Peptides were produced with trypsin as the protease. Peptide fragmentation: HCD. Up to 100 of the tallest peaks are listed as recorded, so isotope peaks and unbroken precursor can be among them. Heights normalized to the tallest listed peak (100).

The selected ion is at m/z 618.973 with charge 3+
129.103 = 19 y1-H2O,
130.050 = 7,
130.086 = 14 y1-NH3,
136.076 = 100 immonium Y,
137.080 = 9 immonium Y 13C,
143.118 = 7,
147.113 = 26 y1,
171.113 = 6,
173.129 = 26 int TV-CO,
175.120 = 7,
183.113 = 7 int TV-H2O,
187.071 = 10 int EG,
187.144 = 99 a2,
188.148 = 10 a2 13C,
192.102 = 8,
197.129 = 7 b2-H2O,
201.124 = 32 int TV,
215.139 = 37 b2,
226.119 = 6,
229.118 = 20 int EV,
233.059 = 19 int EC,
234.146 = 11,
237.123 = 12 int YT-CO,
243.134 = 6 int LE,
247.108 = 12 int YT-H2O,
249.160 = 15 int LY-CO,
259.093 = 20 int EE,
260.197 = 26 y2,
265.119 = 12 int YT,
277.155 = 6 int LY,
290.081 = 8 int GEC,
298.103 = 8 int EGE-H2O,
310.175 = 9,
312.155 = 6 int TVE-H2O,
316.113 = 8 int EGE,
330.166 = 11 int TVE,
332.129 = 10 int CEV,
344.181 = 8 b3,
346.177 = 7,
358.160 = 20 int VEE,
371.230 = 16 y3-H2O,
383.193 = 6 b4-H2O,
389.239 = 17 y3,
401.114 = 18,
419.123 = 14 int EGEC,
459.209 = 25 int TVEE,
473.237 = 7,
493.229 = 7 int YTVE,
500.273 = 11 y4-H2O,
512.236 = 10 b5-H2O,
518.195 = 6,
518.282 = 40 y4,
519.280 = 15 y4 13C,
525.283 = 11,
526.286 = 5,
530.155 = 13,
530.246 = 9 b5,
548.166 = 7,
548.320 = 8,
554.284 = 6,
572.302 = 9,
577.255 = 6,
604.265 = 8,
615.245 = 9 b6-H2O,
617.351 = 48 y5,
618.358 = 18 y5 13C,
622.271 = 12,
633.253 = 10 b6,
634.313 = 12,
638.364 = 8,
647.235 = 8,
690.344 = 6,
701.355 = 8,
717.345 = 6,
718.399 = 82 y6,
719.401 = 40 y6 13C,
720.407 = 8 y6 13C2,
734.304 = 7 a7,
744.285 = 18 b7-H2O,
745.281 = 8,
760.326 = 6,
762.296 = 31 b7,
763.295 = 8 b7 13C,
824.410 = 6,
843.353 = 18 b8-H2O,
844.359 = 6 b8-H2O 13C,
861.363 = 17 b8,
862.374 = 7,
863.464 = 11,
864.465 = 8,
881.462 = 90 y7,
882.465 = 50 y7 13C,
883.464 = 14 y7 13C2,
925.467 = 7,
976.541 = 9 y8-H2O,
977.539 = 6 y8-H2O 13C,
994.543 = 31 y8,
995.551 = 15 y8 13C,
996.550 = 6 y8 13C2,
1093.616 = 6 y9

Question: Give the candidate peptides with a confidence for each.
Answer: TLEGECEVLYTVEEIK (prob. 0.99)

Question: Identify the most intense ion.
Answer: The signal at m/z 136.076 is annotated immonium Y: the immonium ion of tyrosine.

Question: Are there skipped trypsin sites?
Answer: None were missed.

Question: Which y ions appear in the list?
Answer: y1, y2, y3, y4, y5, y6, y7, y8 and y9.

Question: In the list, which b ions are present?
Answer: b2, b3, b5, b6, b7 and b8.